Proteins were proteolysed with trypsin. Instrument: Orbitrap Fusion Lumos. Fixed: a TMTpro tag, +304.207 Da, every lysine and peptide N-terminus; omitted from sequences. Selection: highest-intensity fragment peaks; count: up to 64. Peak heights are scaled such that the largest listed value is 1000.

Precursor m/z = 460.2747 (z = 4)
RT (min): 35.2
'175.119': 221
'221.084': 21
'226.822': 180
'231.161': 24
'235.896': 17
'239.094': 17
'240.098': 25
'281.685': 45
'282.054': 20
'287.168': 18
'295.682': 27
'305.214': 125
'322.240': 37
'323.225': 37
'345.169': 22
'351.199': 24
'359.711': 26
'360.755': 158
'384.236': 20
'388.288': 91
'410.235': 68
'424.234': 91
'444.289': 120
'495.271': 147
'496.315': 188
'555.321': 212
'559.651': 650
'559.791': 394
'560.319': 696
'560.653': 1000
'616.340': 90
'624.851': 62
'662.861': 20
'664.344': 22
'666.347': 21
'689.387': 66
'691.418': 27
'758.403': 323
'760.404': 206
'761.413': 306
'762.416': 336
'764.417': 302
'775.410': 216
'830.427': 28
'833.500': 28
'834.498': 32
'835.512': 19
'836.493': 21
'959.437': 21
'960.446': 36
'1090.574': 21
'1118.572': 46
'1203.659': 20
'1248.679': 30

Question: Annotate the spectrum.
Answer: {"y1 +R": 175.119, "y3 2+ +LK": 360.755, "y6 2+ +AAE": 496.315, "y9 2+ +EQE": 689.387, "b1 2+ +R": 231.161, "b2 2+ +E": 295.682, "b3 2+ +Q": 359.711, "b4 2+ +E": 424.234, "b6 2+ +AA": 495.271, "b7 +E": 1118.572, "b7 2+": 559.791, "b9 3+ +LK": 555.321, "b2-NH3 2+": 287.168, "b3-NH3 2+": 351.199, "b4-NH3": 830.427, "a7": 1090.574, "whole tag": 305.214}

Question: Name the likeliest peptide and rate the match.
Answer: REQEAAELKR, near certain, 99%

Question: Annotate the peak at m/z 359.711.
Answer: m/z 359.711 is due to b3 2+, that is, the first 3 residues (REQ), charge 2+.

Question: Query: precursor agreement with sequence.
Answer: Theory gives m/z 460.2739; the error is then +1.6 ppm.